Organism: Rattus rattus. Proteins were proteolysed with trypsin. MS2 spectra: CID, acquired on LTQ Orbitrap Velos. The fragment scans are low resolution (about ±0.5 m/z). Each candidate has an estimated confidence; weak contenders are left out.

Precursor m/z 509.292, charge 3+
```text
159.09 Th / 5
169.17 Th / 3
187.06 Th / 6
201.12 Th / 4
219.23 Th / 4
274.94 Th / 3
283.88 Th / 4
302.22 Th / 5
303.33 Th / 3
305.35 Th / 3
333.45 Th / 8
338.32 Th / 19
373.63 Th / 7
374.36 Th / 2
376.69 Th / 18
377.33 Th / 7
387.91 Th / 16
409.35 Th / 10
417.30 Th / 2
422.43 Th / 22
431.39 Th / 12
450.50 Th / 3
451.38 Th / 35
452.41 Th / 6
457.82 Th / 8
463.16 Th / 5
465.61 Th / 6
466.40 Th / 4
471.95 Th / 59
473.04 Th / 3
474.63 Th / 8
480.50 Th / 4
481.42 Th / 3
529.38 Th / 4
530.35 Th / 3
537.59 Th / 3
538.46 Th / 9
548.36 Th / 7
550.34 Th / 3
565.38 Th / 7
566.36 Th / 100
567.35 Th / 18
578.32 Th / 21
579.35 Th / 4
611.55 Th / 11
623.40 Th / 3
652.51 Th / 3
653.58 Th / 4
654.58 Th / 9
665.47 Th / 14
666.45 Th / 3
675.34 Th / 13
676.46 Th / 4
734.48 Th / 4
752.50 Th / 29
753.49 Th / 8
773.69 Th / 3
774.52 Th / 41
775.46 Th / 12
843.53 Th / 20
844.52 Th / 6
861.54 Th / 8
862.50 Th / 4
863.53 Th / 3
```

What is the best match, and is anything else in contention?
(itraq8)-ASDPVSVDK(itraq8)
Certainty: 0.99

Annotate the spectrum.
566.36,y2
471.95,b7-H2O^2
774.52,b5
451.38,y1
752.50,y4
422.43,b6-H2O^2
578.32,b3
843.53,b6-H2O
338.32,b4^2
567.35,y2 iso1
376.69,y4^2
387.91,b5^2
665.47,y3
675.34,b4
431.39,b6^2
775.46,b5 iso1
538.46,b8^2
333.45,y3^2
861.54,b6
753.49,y4 iso1
548.36,y2-H2O
452.41,y1 iso1
844.52,b6-H2O iso1
862.50,b6 iso1
579.35,b3 iso1
676.46,b4 iso1
550.34,a3
666.45,y3 iso1